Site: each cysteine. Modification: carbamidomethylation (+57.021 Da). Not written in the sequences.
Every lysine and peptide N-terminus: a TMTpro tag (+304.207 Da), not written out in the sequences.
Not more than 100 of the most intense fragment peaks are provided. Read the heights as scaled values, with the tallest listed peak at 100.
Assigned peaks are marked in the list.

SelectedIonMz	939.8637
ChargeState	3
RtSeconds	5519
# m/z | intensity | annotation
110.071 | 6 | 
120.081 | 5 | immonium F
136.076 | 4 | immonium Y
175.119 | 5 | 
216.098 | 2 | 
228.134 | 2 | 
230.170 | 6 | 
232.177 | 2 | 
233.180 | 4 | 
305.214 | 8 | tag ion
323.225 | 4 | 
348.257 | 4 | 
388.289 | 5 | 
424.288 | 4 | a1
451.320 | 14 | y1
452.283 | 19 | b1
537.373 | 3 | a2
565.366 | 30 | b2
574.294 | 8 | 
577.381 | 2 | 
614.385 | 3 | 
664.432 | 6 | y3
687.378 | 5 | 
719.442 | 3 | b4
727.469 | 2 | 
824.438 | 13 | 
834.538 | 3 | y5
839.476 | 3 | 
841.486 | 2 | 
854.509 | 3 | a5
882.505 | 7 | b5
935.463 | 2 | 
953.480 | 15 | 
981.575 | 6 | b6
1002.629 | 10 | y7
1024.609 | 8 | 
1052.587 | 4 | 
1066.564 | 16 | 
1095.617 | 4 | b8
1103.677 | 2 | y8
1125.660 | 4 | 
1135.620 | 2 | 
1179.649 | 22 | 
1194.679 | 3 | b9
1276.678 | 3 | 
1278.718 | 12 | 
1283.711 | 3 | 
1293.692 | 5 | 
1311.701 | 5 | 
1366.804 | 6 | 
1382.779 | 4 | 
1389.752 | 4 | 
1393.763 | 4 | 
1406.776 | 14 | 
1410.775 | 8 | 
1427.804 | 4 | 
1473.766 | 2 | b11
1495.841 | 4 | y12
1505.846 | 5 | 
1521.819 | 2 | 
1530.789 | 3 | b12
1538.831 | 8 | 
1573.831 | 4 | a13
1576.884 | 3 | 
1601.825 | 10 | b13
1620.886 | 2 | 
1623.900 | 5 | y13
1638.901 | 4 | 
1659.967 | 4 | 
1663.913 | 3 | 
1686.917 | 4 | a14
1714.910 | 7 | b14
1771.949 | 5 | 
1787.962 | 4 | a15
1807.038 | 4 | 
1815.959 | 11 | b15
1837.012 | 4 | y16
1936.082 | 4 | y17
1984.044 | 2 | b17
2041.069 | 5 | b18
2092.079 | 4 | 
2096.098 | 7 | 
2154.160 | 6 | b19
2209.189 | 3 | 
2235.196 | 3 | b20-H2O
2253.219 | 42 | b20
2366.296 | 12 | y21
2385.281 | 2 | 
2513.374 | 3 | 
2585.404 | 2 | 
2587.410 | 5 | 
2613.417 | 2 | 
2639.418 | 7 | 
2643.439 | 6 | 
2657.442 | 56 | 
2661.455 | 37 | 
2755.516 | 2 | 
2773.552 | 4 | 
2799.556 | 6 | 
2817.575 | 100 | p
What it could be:
1. FLPGYVGGVQEGAITPAGIVNK and a sodium ion in place of a proton (+21.982 Da), position not fixed by the fragments [0.90]
Precursor neutral mass: 2816.569 Da

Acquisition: This one is from Rattus norvegicus. Recorded for this sample: material: hippocampus; time: aged (70 weeks old at start); tmt mix: ethanol gavage and water gavage rats; fraction: 16. Protease used: trypsin. The instrument in this experiment was Q Exactive HF.